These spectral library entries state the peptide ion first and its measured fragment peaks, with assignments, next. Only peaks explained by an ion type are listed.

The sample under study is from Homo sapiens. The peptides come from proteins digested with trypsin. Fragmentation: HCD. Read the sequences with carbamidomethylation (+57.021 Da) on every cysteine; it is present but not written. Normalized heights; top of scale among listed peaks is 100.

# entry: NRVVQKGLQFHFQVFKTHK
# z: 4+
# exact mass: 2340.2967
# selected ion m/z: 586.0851
| m/e | RA | Annotation |
| ---: | ---: | ---: |
| 110.072 | 57 | imm. H |
| 120.082 | 53 | imm. F |
| 129.103 | 100 | y1-H2O |
| 130.087 | 19 | y1-NH3 |
| 147.114 | 21 | y1 |
| 239.115 | 26 | internal TH |
| 254.126 | 21 | b2-NH3 |
| 266.163 | 30 | y2-H2O |
| 271.153 | 33 | b2 |
| 276.137 | 16 | internal QF |
| 284.175 | 14 | y2 |
| 285.137 | 23 | internal FH |
| 327.204 | 23 | internal VVQ |
| 367.213 | 16 | y3-H2O |
| 370.221 | 32 | b3 |
| 385.221 | 19 | y3 |
| 441.296 | 31 | a4 |
| 469.292 | 72 | b4 |
| 514.284 | 12 | internal FKTH |
| 528.297 | 12 | b13^3 |
| 569.352 | 28 | a5 |
| 581.836 | 12 | prec-NH3^4 |
| 582.086 | 11 | prec-NH3^4 isotope |
| 597.350 | 70 | b5 |
| 642.385 | 14 | y5-H2O |
| 645.866 | 13 | b11-NH3^2 |
| 654.374 | 52 | b11^2 |
| 660.390 | 22 | y5 |
| 725.453 | 19 | b6 |
| 727.912 | 12 | b12^2 |
| 759.458 | 21 | y6 |
| 791.944 | 13 | b13^2 |
| 808.942 | 14 | y13^2 |
| 870.494 | 11 | y7-NH3 |
| 1034.585 | 10 | y8 |
$$$$
Certainty: very strong

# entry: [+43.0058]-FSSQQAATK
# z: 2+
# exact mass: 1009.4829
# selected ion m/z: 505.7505
| m/e | RA | Annotation |
| ---: | ---: | ---: |
| 120.081 | 100 | imm. F |
| 129.103 | 21 | y1-H2O |
| 130.087 | 9 | y1-NH3 |
| 147.113 | 18 | y1 |
| 163.087 | 67 | a1 |
| 191.082 | 27 | b1 |
| 216.098 | 4 | internal SQ |
| 230.150 | 3 | y2-H2O |
| 248.161 | 14 | y2 |
| 257.125 | 3 | internal QQ |
| 260.103 | 6 | b2-H2O |
| 278.115 | 4 | b2 |
| 319.198 | 12 | y3 |
| 347.136 | 4 | b3-H2O |
| 390.235 | 14 | y4 |
| 500.289 | 3 | y5-H2O |
| 501.268 | 6 | y5-NH3 |
| 518.295 | 15 | y5 |
| 629.329 | 7 | y6-NH3 |
| 646.351 | 10 | y6 |
| 733.385 | 30 | y7 |
| 802.405 | 6 | y8-H2O |
| 820.417 | 49 | y8 |
$$$$
Certainty: very strong